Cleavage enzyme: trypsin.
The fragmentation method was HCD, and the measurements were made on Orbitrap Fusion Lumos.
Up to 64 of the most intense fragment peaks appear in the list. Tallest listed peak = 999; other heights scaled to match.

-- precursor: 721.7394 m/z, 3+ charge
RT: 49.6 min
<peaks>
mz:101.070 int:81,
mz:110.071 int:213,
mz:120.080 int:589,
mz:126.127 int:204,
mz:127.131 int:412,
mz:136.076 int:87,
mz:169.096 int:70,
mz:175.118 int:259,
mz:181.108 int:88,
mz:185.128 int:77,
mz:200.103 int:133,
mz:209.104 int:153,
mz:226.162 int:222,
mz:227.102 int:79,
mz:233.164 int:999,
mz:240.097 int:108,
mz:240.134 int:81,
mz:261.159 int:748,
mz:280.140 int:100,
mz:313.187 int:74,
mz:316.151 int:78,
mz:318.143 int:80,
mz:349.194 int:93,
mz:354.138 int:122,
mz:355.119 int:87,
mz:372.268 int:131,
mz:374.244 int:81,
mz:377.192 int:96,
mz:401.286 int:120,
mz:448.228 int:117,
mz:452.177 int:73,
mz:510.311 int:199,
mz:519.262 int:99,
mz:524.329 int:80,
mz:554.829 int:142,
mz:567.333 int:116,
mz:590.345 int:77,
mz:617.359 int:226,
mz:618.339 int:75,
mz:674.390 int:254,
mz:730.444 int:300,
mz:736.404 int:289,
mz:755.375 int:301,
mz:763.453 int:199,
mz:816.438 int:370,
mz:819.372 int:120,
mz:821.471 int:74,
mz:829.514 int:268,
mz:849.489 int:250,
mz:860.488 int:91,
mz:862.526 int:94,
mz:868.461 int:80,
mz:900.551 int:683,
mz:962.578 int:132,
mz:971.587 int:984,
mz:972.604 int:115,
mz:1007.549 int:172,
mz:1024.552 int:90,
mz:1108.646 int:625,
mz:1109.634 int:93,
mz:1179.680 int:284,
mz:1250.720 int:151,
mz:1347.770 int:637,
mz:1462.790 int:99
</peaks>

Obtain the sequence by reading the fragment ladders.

Precursor m/z 721.7394, charge 3+, neutral mass 2162.196 Da.

y series, reading in from the C-terminus, initial value water plus a proton (19.018):
y1 175.118: +156.100 = R
y3 401.286: +226.168 = maybe L/I + L/I
y5 617.359: +216.073 = a gap that may be D + T, or E + S (this step gives no order)
y6 730.444: +113.085 = L/I
y7 829.514: +99.070 = V
y8 900.551: +71.037 = A
y9 971.587: +71.036 = A
y10 1108.646: +137.059 = H
y11 1179.680: +71.034 = A
y12 1250.720: +71.040 = A
y13 1347.770: +97.050 = P
y14 1462.790: +115.020 = D
Mass difference, last y ion to MH+: 700.41 = residues not identified by this step

The b series is read from the N-terminus and starts from a proton (1.007):
b2 261.159: +260.152 = a gap that may be F + L/I (this step gives no order)
b3 374.244: +113.085 = L/I

The complement of y 1462.790 lies 327.18 from b 374.244: residues not identified by this step

So far the sequence reads {260.152}L{327.18}DPAAHAAVL{216.073}{226.168}R, with masses in place of the unread parts. L is written for L/I.

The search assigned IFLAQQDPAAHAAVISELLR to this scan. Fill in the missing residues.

- IF: calculated 260.152, observed 260.152
- AQQ: calculated 327.154, observed 327.18
- SE: calculated 216.075, observed 216.073
- LL: calculated 226.168, observed 226.168
Peptide mass: 2162.185 Da (calculated).

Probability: 0.90
Peak identities: 233.164 -> a2; 971.587 -> y9; 261.159 -> b2; 900.551 -> y8; 1347.770 -> y13; 1108.646 -> y10; 120.080 -> imm F; 730.444 -> y6; 1179.680 -> y11; 829.514 -> y7; 175.118 -> y1; 674.390 -> y13^2; 617.359 -> y5; 110.071 -> imm H; 209.104 -> internal AH; 1250.720 -> y12; 554.829 -> y10^2; 200.103 -> internal AQ; 401.286 -> y3; 448.228 -> internal PAAHA; 280.140 -> internal AAH; 1462.790 -> y14; 377.192 -> internal PAAH; 181.108 -> internal AH-28; 101.070 -> imm Q; 240.134 -> internal PAA; 374.244 -> b3; 590.345 -> y11^2; 185.128 -> internal LA; 313.187 -> internal LAQ; 169.096 -> internal PA